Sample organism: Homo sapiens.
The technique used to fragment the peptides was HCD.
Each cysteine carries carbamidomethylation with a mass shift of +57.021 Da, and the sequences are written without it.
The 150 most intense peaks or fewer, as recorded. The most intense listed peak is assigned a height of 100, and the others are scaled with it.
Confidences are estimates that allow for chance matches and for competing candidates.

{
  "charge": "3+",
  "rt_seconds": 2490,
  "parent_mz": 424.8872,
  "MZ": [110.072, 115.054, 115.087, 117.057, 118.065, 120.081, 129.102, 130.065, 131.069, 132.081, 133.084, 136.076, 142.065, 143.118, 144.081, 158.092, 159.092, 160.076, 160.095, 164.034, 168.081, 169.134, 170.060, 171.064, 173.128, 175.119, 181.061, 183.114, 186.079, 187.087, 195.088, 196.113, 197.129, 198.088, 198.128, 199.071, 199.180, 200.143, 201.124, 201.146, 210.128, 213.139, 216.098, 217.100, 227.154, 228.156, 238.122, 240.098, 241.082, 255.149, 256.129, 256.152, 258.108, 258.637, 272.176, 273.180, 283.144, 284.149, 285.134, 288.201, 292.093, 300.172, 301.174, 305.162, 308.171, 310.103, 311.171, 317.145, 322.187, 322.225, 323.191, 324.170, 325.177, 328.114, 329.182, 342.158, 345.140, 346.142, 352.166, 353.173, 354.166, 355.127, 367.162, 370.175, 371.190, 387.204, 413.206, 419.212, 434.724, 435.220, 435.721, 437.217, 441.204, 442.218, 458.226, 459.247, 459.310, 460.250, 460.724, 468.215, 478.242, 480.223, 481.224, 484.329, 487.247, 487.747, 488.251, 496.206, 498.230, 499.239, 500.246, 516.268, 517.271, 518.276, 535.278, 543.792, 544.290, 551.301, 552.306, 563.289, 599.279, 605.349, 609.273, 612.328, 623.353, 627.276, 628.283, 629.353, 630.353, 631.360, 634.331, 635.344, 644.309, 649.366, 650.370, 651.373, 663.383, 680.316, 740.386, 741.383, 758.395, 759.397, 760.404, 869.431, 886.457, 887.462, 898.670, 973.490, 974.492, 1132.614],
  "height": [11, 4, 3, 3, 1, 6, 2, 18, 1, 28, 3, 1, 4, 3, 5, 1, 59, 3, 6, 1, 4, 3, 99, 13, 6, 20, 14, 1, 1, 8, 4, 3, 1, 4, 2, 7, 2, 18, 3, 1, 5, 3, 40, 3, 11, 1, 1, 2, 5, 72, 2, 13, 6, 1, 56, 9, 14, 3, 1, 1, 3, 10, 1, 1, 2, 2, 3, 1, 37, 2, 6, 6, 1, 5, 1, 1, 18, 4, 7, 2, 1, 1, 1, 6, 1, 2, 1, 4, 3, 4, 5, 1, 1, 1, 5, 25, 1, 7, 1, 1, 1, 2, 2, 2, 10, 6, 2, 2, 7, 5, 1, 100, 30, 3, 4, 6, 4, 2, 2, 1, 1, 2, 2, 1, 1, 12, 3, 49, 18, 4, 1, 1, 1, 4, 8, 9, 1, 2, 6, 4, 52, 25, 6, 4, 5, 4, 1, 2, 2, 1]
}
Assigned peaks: 175.119 -> y1 +R, 322.187 -> y2 +F, 459.247 -> y3 +H, 516.268 -> y4 +G, 258.637 -> y4²⁺, 629.353 -> y5 +L, 758.395 -> y6 +E, 886.457 -> y7 +Q, 973.490 -> y8 +S, 487.247 -> y8²⁺, 543.792 -> y9²⁺ +L, 300.172 -> b2 +WL, 387.204 -> b3 +S, 644.309 -> b5 +QE, 158.092 -> y1-NH3, 305.162 -> y2-NH3, 442.218 -> y3-NH3, 612.328 -> y5-NH3, 740.386 -> y6-H2O, 371.190 -> y6-NH3²⁺, 869.431 -> y7-NH3, 434.724 -> y7-H2O²⁺, 435.220 -> y7-NH3²⁺, 478.242 -> y8-H2O²⁺, 535.278 -> y9-NH3²⁺, 498.230 -> b4-NH3, 627.276 -> b5-NH3, 272.176 -> a2, 419.212 -> p-NH3³⁺, 173.128 -> int LS-CO, 183.114 -> int LS-H2O, 195.088 -> int GH, 198.088 -> int SQ-H2O, 201.124 -> int LS, 216.098 -> int SQ, 240.098 -> int QE-H2O, 258.108 -> int QE, 285.134 -> int HF, 308.171 -> int LGH, 311.171 -> int LSQ-H2O, 329.182 -> int LSQ, 342.158 -> int GHF, 345.140 -> int SQE, 437.217 -> int ELGH, 458.226 -> int LSQE, 110.072 -> imm(H), 120.081 -> imm(F), 159.092 -> imm(W), 160.095 -> imm(W) M+1, 217.100 -> int SQ M+1, 273.180 -> a2 M+1, 301.174 -> b2 M+1, 323.191 -> y2 M+1, 346.142 -> int SQE M+1, 460.250 -> y3 M+1, 487.747 -> y8²⁺ M+1, 488.251 -> y8²⁺ M+2, 517.271 -> y4 M+1, 518.276 -> y4 M+2, 544.290 -> y9²⁺ M+1, 628.283 -> b5-NH3 M+1, 630.353 -> y5 M+1, 631.360 -> y5 M+2, 741.383 -> y6-H2O M+1, 759.397 -> y6 M+1, 760.404 -> y6 M+2, 887.462 -> y7 M+1, 974.492 -> y8 M+1
Sequences that fit: {"WLSQELGHFR": "99%"}
PTMs: none; Monoisotopic mass: 1271.6411 Da; Share of listed intensity explained: 60%; Bond coverage: 9 of 9; Source protein: Protocadherin-12 (PCDH12, Q9NPG4); Residues whose order the peaks leave open: none